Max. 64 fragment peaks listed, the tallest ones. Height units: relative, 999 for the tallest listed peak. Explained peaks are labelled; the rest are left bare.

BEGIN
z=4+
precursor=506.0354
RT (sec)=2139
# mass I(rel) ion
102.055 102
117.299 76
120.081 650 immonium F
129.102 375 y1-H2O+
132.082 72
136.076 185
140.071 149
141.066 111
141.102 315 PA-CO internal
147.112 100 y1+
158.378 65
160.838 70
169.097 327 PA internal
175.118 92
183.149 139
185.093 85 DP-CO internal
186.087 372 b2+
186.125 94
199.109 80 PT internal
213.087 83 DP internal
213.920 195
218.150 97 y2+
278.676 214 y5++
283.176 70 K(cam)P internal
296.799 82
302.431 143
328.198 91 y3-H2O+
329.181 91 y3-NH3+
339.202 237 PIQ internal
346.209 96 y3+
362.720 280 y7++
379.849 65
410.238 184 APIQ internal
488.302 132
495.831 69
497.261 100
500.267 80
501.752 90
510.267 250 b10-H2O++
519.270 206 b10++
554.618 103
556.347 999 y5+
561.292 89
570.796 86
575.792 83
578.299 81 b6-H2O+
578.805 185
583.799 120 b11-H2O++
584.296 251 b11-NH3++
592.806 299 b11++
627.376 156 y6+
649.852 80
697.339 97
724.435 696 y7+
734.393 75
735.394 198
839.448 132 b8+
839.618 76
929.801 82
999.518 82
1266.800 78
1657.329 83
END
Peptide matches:
1. ANAGK(cam)PKDPTFIPAPIQAK [less likely]
2. ANAGKPK(cam)DPTFIPAPIQAK [less likely]

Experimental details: Taxonomy: Homo sapiens. Recorded for this sample: material: synovial fluid; clinical group: knee osteoarthritis. Proteins were digested with trypsin. These are HCD spectra acquired on Q Exactive HF-X.